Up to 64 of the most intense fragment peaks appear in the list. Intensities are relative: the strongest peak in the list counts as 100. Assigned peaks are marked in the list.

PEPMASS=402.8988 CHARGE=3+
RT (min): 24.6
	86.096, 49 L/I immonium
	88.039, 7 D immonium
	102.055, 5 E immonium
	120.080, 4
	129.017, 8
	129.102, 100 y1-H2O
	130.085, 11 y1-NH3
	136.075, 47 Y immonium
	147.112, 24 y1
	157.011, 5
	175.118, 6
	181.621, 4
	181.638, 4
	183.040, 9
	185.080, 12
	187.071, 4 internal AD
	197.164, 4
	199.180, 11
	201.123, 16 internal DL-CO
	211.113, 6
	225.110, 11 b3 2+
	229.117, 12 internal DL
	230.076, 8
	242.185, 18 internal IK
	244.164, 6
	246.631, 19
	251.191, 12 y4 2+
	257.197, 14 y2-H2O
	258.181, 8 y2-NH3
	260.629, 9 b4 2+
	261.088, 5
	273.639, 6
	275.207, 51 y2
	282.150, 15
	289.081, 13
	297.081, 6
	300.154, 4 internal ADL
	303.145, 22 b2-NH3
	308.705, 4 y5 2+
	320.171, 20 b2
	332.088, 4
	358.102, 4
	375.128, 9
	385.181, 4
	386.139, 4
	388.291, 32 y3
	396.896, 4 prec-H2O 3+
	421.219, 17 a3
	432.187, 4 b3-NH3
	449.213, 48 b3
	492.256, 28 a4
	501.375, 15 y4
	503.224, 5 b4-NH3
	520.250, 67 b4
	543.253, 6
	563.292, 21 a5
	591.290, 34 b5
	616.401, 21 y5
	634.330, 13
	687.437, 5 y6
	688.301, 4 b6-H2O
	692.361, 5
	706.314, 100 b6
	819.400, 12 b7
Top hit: YREAADLIKK - secure, 99%
Monoisotopic mass: 1205.6768 Da; Backbone bonds with an ion: 8 of 9; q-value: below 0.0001; Order taken from the database: Y1-R2

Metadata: Sample source (organism): Arabidopsis thaliana. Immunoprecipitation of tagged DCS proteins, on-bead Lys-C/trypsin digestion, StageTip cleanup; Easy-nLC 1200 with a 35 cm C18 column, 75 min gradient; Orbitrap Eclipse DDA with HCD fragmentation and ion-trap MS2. The sample: genotype: DCS1 overexpression (YFP tag); treatment: immunoprecipitation bait DCS1 (YFP tag). The enzyme used for digestion was trypsin. For these spectra the fragmentation method was HCD.